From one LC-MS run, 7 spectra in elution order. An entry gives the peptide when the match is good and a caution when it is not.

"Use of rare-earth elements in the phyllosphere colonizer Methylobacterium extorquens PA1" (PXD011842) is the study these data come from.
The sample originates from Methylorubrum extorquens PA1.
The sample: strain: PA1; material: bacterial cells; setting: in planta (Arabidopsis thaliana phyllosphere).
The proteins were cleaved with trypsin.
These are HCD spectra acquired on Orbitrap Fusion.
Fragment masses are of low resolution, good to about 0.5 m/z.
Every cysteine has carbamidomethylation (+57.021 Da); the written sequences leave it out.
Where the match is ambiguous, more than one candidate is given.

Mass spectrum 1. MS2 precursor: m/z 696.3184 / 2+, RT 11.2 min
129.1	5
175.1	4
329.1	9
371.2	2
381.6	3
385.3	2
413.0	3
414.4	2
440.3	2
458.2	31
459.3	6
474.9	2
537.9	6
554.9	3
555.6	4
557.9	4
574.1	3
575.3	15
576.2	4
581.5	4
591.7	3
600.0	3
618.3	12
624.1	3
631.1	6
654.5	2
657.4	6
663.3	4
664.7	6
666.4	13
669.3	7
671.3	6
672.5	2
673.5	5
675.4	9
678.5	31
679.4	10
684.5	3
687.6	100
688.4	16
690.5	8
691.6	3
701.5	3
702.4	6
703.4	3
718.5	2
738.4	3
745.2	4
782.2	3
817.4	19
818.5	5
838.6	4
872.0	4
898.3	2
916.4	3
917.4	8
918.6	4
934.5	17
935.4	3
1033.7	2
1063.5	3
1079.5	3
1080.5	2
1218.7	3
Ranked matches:
#1 RRFDDEDEGPR - firm, 99%
Observed mass: 1390.622 Da
Annotation:
- 687.6: p-H2O^2
- 458.2: y4
- 817.4: y7
- 934.5: b7
- 575.3: b4
- 618.3: y10^2
- 329.1: y3
- 690.5: b5
- 917.4: b7-NH3
- 702.4: y6
- 459.3: y4 isotope
- 818.5: y7 isotope
- 129.1: a1
- 576.2: b4 isotope
- 175.1: y1
- 918.6: b7-NH3 isotope
- 691.6: b5 isotope
- 1079.5: y9
- 703.4: y6 isotope
- 935.4: b7 isotope
- 1063.5: b8
- 916.4: b7-H2O
- 1080.5: y9 isotope
- 440.3: y4-H2O

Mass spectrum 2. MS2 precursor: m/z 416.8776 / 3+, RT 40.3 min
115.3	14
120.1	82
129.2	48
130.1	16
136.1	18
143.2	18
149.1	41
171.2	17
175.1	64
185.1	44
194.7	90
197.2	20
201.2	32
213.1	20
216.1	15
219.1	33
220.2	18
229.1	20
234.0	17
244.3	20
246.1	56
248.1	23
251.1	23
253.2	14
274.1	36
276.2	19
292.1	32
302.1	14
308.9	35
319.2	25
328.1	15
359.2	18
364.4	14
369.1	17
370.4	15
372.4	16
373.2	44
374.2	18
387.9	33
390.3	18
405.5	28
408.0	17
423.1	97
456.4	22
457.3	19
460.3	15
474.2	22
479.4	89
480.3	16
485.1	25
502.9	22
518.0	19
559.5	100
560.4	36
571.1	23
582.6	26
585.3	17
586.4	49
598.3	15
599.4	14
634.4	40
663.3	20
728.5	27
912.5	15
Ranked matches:
#1 MCLVEIDGRR - firm, 99%
Observed mass: 1247.611 Da
Annotation:
- 559.5: y9^2
- 423.1: y7^2
- 194.7: y3^2
- 479.4: y8^2
- 175.1: y1
- 274.1: b2-H2O
- 308.9: y5^2
- 292.1: b2

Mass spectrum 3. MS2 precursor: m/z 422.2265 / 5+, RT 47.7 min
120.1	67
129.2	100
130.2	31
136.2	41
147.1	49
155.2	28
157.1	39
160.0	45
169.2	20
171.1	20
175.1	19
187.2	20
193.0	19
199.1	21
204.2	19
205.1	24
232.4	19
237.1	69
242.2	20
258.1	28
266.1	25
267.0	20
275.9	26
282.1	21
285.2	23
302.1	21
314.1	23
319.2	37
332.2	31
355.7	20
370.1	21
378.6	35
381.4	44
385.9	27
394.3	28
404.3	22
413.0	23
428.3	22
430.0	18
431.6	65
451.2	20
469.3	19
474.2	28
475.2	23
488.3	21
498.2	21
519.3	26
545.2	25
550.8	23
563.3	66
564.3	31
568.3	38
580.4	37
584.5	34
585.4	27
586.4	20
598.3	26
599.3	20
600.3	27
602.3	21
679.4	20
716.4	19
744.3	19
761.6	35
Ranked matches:
#1 FKTPSGIIGNVMTYEHKGK - firm, 99%
Observed mass: 2106.096 Da
Annotation:
- 120.1: imm(F)
- 147.1: y1
- 381.4: y6^2
- 136.2: imm(Y)
- 761.6: y6
- 332.2: y3
- 258.1: b2-H2O
- 474.2: b4
- 600.3: b6-H2O
- 598.3: y5
- 451.2: b9^2 or y4-H2O
- 469.3: y4
- 744.3: y6-NH3
- 204.2: y2

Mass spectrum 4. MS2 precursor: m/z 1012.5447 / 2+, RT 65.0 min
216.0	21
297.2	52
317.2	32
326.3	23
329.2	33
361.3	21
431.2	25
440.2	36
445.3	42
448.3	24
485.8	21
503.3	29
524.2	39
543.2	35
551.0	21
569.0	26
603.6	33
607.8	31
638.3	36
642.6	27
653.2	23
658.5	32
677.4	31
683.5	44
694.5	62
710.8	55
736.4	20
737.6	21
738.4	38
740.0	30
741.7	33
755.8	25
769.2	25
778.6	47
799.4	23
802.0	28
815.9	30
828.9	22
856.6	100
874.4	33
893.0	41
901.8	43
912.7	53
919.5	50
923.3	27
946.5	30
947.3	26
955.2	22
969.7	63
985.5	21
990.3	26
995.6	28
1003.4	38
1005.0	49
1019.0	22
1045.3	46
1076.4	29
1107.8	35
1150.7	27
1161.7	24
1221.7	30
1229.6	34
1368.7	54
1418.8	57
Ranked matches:
#1 SLKVDLFAFDTEGVAQKR - firm, 99%
Observed mass: 2023.075 Da
Annotation:
- 1368.7: y12
- 912.7: y16^2
- 638.3: b6-H2O
- 543.2: b5
- 329.2: b3
- 741.7: y13^2
- 874.4: b8
- 658.5: y6
- 1221.7: y11
- 1150.7: y10
- 569.0: b10^2
- 431.2: y3
- 985.5: y9-H2O

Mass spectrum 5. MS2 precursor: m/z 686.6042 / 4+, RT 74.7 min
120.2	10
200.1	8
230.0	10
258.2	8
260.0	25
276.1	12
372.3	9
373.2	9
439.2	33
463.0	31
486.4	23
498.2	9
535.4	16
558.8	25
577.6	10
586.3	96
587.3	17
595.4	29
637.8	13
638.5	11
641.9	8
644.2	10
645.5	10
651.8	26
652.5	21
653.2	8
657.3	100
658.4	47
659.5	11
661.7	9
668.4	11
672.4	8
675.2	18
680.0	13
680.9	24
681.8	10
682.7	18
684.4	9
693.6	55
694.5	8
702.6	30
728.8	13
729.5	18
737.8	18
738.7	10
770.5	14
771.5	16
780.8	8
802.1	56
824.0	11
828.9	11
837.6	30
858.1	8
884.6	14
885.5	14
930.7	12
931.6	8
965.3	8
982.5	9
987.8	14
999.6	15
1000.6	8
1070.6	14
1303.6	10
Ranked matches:
#1 MQLTGLHHVTAITAQAADNLAFYTR - firm, 99%
Observed mass: 2742.388 Da
Annotation:
- 657.3: y5
- 586.3: y4
- 802.1: b15^2
- 693.6: b13-H2O^2
- 658.4: y5 isotope
- 439.2: y3
- 702.6: b13^2
- 837.6: b16^2
- 595.4: b11^2
- 651.8: b12^2
- 260.0: b2
- 587.3: y4 isotope
- 999.6: y8 or b9-H2O
- 884.6: y7
- 987.8: b19^2
- 1070.6: y9
- 770.5: y6
- 930.7: b18^2
- 276.1: y2
- 120.2: imm(F)
- 373.2: b3
- 258.2: y2-H2O

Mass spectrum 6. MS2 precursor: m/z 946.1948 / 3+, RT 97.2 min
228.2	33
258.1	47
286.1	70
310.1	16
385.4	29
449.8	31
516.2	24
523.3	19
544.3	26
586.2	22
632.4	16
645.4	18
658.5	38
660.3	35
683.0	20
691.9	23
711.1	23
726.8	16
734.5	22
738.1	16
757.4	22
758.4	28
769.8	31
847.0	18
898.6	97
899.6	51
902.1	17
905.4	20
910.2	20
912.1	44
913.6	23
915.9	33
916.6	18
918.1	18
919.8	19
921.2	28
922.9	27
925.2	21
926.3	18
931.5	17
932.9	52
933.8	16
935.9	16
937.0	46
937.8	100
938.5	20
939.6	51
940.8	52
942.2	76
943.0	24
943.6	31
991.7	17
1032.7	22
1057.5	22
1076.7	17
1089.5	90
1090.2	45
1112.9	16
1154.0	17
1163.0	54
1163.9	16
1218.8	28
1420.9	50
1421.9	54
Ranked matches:
#1 DGLVQFPTVM(+15.99)GGVVPVINVPGIEAGKVK - good, 90%
Observed mass: 2835.563 Da
Annotation:
- 898.6: y9
- 1089.5: y22^2
- 286.1: b3
- 1163.0: y23^2
- 1421.9: y14 isotope
- 940.8: y19^2
- 939.6: b9-H2O
- 899.6: y9 isotope
- 1420.9: y14
- 258.1: a3
- 660.3: b6
- 228.2: y2-H2O
- 449.8: y9^2
- 385.4: b4
- 1218.8: b12
- 711.1: y14^2
- 757.4: b7 or b15^2
- 1076.7: a10
- 632.4: a6
- 726.8: y22^3

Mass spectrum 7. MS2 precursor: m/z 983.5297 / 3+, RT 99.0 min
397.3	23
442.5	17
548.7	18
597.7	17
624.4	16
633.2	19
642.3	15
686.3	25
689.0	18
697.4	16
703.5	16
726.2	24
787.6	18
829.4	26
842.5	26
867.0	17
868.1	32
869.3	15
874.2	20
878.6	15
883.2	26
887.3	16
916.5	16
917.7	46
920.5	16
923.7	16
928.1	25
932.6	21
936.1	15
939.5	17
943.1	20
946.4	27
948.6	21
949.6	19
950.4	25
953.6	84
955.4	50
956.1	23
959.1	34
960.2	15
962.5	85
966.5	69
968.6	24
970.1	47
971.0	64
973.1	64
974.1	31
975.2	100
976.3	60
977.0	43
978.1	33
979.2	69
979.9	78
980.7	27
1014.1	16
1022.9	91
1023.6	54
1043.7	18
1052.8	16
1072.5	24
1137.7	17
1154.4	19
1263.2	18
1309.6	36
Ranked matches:
#1 LATELDYVPLPDNVVGLIHEEWKGIK - tentative, 60%
Observed mass: 2947.567 Da
Annotation:
- 1022.9: y18^2
- 962.5: b18^2
- 917.7: y16^2
- 1309.6: y11
- 1072.5: y19^2
- 397.3: b4-H2O